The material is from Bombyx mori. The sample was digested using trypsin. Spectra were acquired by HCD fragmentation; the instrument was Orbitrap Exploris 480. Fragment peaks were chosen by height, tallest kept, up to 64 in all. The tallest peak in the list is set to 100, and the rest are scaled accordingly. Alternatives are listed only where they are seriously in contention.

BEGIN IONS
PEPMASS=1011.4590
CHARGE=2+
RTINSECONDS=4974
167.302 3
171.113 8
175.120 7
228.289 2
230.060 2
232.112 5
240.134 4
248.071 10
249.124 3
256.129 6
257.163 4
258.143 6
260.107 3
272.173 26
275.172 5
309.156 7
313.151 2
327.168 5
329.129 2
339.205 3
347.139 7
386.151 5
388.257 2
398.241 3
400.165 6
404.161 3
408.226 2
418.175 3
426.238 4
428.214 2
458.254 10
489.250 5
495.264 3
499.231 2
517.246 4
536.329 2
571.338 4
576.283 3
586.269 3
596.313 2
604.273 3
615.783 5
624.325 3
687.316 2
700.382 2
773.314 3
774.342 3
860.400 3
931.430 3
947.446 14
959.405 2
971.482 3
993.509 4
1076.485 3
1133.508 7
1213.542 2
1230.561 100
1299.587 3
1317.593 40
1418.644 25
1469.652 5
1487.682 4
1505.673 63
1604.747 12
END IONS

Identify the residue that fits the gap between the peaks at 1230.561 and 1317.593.
The step is 87.032; serine (S) has residue mass 87.032 and matches it.

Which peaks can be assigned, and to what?
175.120 is y1 +R | 272.173 is y2 +P | 458.254 is y3 +W | 571.338 is y4 +L | 700.382 is y5 +E | 860.400 is y6 +C[Carbamidomethyl] | 947.446 is y7 +S | 1076.485 is y8 +E | 1133.508 is y9 +G | 1230.561 is y10 +P | 615.783 is y10²⁺ | 1317.593 is y11 +S | 1418.644 is y12 +T | 1505.673 is y13 +S | 1604.747 is y14 +V | 171.113 is b2 +GL | 258.143 is b3 +S | 418.175 is b4 +C[Carbamidomethyl] | 517.246 is b5 +V | 604.273 is b6 +S | 1213.542 is y10-NH3 | 1299.587 is y11-H2O | 240.134 is b3-H2O | 400.165 is b4-H2O | 499.231 is b5-H2O | 586.269 is b6-H2O | 687.316 is b7-H2O | 774.342 is b8-H2O | 489.250 is a5 | 576.283 is a6 | 230.060 is SC[Carbamidomethyl]-H2O internal | 232.112 is C[Carbamidomethyl]V-CO internal | 248.071 is SC[Carbamidomethyl] internal | 260.107 is C[Carbamidomethyl]V internal | 329.129 is SC[Carbamidomethyl]V-H2O internal | 347.139 is SC[Carbamidomethyl]V internal

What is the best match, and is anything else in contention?
GLSC[Carbamidomethyl]VSTSPGESC[Carbamidomethyl]ELWPR
Confidence in the match: very high, 99%